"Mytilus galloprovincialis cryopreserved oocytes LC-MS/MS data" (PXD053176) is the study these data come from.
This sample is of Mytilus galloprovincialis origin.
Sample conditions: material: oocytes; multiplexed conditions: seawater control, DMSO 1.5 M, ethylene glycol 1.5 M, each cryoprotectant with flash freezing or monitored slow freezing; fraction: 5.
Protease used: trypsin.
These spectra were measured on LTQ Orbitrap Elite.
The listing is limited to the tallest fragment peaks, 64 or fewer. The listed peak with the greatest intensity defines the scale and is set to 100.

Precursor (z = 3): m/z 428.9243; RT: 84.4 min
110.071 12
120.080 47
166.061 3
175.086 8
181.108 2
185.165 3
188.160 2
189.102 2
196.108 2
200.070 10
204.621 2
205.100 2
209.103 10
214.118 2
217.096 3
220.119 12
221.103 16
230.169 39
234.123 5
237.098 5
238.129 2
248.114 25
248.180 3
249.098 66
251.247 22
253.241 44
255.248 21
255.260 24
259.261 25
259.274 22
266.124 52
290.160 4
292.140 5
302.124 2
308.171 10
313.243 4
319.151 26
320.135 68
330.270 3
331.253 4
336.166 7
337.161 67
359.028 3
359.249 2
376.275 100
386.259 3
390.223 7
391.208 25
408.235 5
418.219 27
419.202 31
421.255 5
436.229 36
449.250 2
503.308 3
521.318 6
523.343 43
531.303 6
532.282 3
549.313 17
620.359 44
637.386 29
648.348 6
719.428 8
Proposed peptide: QHAVLVNFK[+229.1629]
Confidence: 99%
Mods: a TMT 6/10/11-plex tag on K9
Mass error: -3.3 ppm
Explained intensity: 71%
Bonds covered: 7 of 8
Neutral mass: 1283.751 Da
Matched peaks:
y1	376.28
y2	523.34
y3	637.39
b2	266.12
b3	337.16
b4	436.23
b5	549.31
y1-NH3	359.25
y3-NH3	620.36
y4-NH3	719.43
b2-H2O	248.11
b2-NH3	249.10
b3-H2O	319.15
b3-NH3	320.14
b4-H2O	418.22
b4-NH3	419.20
b5-H2O	531.30
b5-NH3	532.28
a2	238.13
a4	408.24
a5	521.32
internal-HA-CO	181.11
internal-HA	209.10
internal-VN	214.12
internal-HAV	308.17
internal-HAVL	421.26
imm H	110.07
imm F	120.08
intact tag	230.17